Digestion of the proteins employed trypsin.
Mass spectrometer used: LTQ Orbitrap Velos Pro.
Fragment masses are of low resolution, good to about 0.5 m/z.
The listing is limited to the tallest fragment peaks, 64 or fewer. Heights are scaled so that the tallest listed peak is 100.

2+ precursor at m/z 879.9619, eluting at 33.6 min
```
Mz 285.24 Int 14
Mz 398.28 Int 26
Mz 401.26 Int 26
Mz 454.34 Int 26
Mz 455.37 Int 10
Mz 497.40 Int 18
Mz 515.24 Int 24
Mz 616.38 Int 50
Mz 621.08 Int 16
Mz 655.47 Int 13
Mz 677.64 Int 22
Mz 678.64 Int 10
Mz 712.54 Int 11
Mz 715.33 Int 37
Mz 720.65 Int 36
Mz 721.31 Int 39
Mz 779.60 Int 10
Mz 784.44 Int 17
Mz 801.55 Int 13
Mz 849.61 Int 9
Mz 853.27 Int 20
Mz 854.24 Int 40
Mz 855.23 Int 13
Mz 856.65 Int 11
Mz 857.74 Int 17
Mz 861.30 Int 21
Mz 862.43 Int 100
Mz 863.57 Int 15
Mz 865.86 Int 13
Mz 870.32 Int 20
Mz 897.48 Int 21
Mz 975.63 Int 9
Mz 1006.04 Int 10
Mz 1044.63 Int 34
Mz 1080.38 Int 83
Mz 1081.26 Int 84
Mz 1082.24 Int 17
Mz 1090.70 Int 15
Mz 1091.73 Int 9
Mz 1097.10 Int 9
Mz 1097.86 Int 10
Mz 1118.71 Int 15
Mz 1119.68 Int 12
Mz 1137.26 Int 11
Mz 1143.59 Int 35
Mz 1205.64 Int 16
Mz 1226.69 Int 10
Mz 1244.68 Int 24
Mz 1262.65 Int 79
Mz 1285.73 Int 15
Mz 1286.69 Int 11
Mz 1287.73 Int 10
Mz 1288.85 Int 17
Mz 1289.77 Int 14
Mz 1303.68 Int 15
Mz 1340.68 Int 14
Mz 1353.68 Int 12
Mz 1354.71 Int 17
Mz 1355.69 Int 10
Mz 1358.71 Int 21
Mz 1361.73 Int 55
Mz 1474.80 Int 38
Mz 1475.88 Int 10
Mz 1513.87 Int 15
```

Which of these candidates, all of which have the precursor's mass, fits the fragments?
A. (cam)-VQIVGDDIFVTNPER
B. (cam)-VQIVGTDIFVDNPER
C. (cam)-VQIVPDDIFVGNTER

A - (cam)-VQIVGDDIFVTNPER. Matched b and y ions stand at 21 for A, 13 for B and 8 for C.

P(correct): 0.85
Fragment annotation: [(401.26, "y(3)"), (515.24, "y(4)"), (616.38, "y(5)"), (715.33, "y(6)"), (862.43, "y(7)"), (975.63, "y(8)"), (1090.70, "y(9)"), (1205.64, "y(10)"), (1262.65, "y(11)"), (1361.73, "y(12)"), (1474.80, "y(13)"), (285.24, "b(2)"), (398.28, "b(3)"), (497.40, "b(4)"), (784.44, "b(7)"), (897.48, "b(8)"), (1044.63, "b(9)"), (1143.59, "b(10)"), (1244.68, "b(11)"), (1358.71, "b(12)"), (1226.69, "b(11)-H2O"), (1340.68, "b(12)-H2O"), (863.57, "y(7) 13C"), (1091.73, "y(9) 13C"), (1475.88, "y(13) 13C")]